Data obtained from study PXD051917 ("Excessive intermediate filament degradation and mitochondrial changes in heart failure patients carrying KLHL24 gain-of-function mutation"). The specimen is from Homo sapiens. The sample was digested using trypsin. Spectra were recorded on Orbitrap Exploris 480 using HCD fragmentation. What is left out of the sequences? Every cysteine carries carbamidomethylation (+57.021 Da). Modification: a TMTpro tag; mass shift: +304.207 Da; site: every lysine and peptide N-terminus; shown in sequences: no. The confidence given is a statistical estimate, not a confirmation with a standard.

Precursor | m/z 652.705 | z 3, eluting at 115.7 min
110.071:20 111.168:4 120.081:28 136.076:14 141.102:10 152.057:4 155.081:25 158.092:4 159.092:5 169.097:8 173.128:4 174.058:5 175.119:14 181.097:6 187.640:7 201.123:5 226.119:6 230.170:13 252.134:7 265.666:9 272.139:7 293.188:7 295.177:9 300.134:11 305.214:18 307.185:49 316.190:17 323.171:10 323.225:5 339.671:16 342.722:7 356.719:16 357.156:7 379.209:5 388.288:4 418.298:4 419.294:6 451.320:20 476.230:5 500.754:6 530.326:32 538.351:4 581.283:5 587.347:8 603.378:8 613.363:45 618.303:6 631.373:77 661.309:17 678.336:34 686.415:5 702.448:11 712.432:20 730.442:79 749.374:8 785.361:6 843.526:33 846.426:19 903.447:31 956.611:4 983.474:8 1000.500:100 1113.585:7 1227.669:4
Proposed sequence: PQTVILPGPAPW[+15.9949]GFR, 85%; or PQTVILPGPAP[+15.9949]WGFR, 5%
Explained intensity: 74% | Bond coverage: 12 of 14 | Source protein: PDZ and LIM domain protein 3 (PDLIM3, Q53GG5) | Position in protein: 2-16 | Taxon: Homo sapiens | Order not fixed by the main ion series: P1-Q2, G13-F14
Marked peaks under the best match: 175.119: y1; 379.209: y3; 581.283: y4; 678.336: y5; 339.671: y5(2+); 749.374: y6; 846.426: y7; 903.447: y8; 1000.500: y9; 500.754: y9(2+); 1113.585: y10; 530.326: b2; 631.373: b3; 730.442: b4; 843.526: b5; 956.611: b6; 158.092: y1-NH3; 661.309: y5-NH3; 983.474: y9-NH3; 613.363: b3-H2O; 712.432: b4-H2O; 603.378: a3; 702.448: a4; 141.102: internal PA-CO; 155.081: internal PG; 169.097: internal PA; 173.128: internal TV-CO; 201.123: internal TV; 226.119: internal GPA; 252.134: internal PGP; 272.139: internal PW[+15.9949]-CO; 300.134: internal PW[+15.9949]; 323.171: internal PGPA; 357.156: internal PW[+15.9949]G; 120.081: F immonium; 159.092: W immonium; 305.214: whole tag